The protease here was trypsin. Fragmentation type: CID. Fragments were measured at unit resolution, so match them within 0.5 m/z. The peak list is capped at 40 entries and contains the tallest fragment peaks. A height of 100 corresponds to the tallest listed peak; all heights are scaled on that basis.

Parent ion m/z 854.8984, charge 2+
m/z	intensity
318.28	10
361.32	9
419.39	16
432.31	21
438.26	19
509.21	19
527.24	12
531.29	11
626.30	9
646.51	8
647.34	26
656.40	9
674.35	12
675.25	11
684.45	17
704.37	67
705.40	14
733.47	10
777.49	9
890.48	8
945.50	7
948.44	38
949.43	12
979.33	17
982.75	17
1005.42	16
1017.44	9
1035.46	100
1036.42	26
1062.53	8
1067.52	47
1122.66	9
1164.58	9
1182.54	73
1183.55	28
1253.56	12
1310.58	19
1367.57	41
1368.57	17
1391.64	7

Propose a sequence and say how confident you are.
EVIGGAFSEDGPMTGGGK, 99%

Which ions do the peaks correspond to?
318.28: y4; 419.39: y5 +T; 647.34: y7 +PM; 704.37: y8 +G; 948.44: y10 +ED; 1035.46: y11 +S; 1182.54: y12 +F; 1253.56: y13 +A; 1310.58: y14 +G; 1367.57: y15 +G; 684.45: y15++; 527.24: b6; 674.35: b7 +F; 890.48: b9 +SE; 1005.42: b10 +D; 1062.53: b11 +G; 1391.64: b14 +PMT; 1017.44: y11-H2O; 1164.58: y12-H2O; 438.26: b5-H2O; 656.40: b7-H2O; 733.47: a8; 509.21: b6-H2O or y11-H2O++; 705.40: y8 13C; 949.43: y10 13C; 1036.42: y11 13C; 1183.55: y12 13C; 1368.57: y15 13C

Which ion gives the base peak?
m/z 1035.46 is y11: the last 11 residues (SEDGPMTGGGK), charge 1+.

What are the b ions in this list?
b6, b7, b9, b10, b11 and b14.